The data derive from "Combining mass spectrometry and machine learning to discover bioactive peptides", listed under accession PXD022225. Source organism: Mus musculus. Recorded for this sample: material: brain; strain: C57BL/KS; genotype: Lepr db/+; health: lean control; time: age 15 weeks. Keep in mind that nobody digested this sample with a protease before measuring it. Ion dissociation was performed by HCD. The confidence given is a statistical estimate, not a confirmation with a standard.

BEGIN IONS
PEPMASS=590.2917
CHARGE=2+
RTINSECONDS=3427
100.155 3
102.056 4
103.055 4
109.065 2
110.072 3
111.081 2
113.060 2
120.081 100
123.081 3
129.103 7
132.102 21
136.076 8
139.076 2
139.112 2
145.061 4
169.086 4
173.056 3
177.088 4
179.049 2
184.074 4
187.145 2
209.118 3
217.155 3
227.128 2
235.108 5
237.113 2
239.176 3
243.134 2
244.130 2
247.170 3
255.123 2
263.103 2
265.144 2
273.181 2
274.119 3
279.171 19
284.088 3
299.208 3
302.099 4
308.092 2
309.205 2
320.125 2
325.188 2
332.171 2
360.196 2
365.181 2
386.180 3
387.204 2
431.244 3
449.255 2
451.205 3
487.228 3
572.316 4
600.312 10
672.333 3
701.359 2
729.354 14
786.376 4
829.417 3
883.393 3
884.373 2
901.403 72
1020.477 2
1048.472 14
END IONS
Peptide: NDRTIEGDFL, very strong, 99%
Chemical formula: C50H78N14O19 | Calculated mass: 1178.5568 Da | Precursor mass error: +10.2 ppm | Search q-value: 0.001 | Protein: Brevican core protein (Bcan, Q61361) | Neutral mass: 1178.569 Da | Residues whose order the peaks leave open: N1-R3
Peak annotations: imm. E (102.056), imm. F (120.081), y1 (132.102), int. GD-CO (145.061), int. GD (173.056), int. DF-CO (235.108), int. IE (243.134), int. DF (263.103), y2 (279.171), int. EGD-H2O (284.088), int. EGD (302.099), int. GDF (320.125), b6^2 (365.181), b3 (386.180), b8^2 (451.205), b4 (487.228), a5 (572.316), b5 (600.312), a6 (701.359), b6 (729.354), b7 (786.376), b8-H2O (883.393), b8-NH3 (884.373), b8 (901.403), a9 (1020.477), b9 (1048.472)